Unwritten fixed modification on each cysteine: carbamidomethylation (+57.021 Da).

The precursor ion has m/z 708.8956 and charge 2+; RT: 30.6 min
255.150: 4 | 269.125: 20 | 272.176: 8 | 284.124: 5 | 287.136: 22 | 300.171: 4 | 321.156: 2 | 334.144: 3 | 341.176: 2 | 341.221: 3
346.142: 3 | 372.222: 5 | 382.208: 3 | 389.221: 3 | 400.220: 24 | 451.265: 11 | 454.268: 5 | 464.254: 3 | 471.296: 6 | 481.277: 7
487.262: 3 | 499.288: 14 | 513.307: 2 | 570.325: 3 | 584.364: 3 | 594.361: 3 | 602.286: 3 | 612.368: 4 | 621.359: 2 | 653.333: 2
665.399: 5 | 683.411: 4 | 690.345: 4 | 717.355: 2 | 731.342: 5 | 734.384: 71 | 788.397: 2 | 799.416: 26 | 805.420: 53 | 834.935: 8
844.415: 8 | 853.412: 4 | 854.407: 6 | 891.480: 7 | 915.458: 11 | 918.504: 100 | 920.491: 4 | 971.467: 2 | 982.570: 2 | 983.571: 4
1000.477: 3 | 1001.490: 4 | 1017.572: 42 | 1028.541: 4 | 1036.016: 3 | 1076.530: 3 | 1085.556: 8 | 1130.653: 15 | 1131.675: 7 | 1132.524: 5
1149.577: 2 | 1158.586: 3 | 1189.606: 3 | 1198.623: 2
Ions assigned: b3-H2O (269.13) | internal-PAD (284.12) | b3 (287.14) | internal-QLV (341.22) | a4 (372.22) | b4-H2O (382.21) | b4 (400.22) | y3 (451.27) | a5 (471.30) | b5-H2O (481.28) | b5 (499.29) | b6-H2O (594.36) | b6 (612.37) | b7-H2O (665.40) | b7 (683.41) | y6-NH3 (717.36) | y6 (734.38) | y7-NH3 (788.40) | y7 (805.42) | y8 (918.50) | y9 (1017.57) | y10 (1130.65)
Putative peptide: GTQLVLAPADYLR, probability 0.99
Modified residues: none; Formula: C64H105N17O19; Precursor mass error: -0.4 ppm; Matched intensity: 69%; Species: Myxococcus xanthus; Measured neutral mass: 1415.777 Da; Order not shown by the fragments: G1-Q3, P8-D10, Y11-R13

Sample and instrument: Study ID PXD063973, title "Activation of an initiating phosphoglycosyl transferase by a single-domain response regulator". Species: Myxococcus xanthus DK 1622. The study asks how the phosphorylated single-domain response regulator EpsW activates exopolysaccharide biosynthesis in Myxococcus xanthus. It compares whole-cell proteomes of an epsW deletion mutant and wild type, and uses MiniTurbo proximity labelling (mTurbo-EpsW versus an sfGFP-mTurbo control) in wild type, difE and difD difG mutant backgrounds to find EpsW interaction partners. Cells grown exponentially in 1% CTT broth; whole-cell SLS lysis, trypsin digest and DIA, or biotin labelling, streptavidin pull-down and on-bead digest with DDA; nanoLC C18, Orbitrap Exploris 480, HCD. Sample details: strain: DK1622 background; material: cells. Enzyme used for proteolysis: trypsin. The instrument was Orbitrap Exploris 480, and the fragmentation method was HCD.